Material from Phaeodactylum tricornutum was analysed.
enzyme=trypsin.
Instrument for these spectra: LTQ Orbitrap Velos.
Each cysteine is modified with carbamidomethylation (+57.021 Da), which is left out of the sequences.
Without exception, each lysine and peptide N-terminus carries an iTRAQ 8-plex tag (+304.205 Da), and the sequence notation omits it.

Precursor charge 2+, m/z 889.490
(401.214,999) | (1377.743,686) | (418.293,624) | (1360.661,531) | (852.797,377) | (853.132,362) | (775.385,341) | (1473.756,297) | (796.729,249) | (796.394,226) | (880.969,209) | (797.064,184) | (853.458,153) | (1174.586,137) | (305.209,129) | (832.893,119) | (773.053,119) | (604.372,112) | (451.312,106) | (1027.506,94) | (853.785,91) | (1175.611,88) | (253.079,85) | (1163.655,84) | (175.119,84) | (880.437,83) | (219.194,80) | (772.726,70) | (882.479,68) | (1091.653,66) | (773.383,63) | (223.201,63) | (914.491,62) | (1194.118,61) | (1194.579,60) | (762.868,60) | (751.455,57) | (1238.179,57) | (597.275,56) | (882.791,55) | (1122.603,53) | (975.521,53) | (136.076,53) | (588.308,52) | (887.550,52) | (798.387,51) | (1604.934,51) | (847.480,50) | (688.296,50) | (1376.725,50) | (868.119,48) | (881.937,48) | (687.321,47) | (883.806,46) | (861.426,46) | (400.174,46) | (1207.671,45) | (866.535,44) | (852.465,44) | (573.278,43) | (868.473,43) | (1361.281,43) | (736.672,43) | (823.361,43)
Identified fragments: 175.119 y1 | 401.214 y3 | 418.293 b1 | 604.372 b2 | 751.455 b3 | 847.480 b4-H2O | 880.969 precursor-NH3^2 | 1027.506 y9 | 1091.653 b6 | 1174.586 y10 | 1360.661 y11 | 1377.743 b9
Likeliest peptide: IWFNLLNGDPER - 90%
PTMs: only the fixed ones; Monoisotopic mass: 1776.9466 Da; Intensity explained: 42%; Cleavages seen: 6 of 11; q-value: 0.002; Protein match: Uncharacterized protein (PHATR_54197, B5Y5F3); Protein positions: 141-152; Species: Phaeodactylum tricornutum; Measured neutral mass: 1776.965 Da; Residues whose order the peaks leave open: N4-L6, N7-D9, P10-E11